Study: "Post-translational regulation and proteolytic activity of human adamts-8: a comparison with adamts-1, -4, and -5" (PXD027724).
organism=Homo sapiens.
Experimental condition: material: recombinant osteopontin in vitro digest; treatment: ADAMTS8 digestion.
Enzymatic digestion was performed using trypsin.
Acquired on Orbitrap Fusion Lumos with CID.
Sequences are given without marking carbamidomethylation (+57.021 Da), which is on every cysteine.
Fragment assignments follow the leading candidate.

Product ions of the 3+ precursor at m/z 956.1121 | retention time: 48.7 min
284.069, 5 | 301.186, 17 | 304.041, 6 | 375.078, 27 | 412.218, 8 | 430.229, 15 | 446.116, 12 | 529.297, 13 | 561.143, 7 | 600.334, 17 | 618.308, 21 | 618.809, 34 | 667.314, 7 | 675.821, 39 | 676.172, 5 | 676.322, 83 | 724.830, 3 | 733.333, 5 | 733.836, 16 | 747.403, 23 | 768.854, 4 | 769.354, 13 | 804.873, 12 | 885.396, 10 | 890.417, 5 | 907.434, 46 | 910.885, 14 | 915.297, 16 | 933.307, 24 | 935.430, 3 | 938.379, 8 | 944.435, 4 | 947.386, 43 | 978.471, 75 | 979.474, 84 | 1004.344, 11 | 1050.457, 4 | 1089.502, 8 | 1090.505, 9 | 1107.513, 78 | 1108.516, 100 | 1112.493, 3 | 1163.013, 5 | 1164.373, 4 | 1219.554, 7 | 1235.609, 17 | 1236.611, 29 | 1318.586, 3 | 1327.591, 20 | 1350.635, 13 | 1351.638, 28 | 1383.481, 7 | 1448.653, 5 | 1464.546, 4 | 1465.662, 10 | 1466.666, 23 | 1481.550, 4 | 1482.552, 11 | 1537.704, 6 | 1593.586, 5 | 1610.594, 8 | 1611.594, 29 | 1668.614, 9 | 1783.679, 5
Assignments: 1112.49 y18++, 1163.01 y19++ +T, 1219.55 y20++ +L, 1327.59 y22++ +TD, 885.40 y22+++, 1318.59 y22-H2O++
Shortlist: {"LVTDLTKVHKECCHGDLLECAD(-18.01)DR": "less likely, 10%", "LVTDLTKVHKECCHGDLLECADD(-18.01)R": "less likely, 10%", "LVTDLTKVHKECCHGD(-18.01)LLECADDR": "less likely, 5%", "LVTDLTKVHKE(-18.01)CCHGDLLECADDR": "less likely, 5%"}